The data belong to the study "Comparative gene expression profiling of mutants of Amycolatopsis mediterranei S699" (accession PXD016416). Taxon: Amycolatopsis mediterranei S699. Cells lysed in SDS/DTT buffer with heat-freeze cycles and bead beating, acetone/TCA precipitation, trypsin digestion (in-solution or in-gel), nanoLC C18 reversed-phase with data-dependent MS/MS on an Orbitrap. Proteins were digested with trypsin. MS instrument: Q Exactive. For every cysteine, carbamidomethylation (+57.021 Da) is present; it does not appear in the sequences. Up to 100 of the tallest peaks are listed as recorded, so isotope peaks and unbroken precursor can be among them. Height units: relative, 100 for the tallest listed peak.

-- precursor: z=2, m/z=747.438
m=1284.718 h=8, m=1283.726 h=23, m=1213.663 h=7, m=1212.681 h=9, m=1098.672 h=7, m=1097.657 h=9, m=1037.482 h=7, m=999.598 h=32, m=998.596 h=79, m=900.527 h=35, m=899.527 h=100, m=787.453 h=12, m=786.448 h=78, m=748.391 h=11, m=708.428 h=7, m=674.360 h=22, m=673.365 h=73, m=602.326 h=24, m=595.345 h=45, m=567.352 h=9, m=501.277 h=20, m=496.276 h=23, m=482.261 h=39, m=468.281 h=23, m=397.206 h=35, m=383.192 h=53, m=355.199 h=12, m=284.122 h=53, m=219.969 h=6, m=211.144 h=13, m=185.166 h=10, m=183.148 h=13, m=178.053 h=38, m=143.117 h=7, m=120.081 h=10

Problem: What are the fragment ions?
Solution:
  501.277 y5+
  602.326 y6+ +T
  673.365 y7+ +A
  786.448 y8+ +I
  899.527 y9+ +L
  998.596 y10+ +V
  1097.657 y11+ +V
  1212.681 y12+ +D
  1283.726 y13+ +A
  211.144 b2+ +LP
  397.206 b4+ +AD
  496.276 b5+ +V
  595.345 b6+ +V
  708.428 b7+ +L
  183.148 a2+
  468.281 a5+
  567.352 a6+
  284.122 internal PAD
  383.192 internal PADV
  482.261 internal PADVV
  787.453 y8+ isotope
  900.527 y9+ isotope
  999.598 y10+ isotope

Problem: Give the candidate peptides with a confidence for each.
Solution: LPADVVLIATGATPR
Reliability: 99%

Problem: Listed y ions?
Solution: y5, y6, y7, y8, y9, y10, y11, y12 and y13.

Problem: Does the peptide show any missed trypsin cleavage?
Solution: None.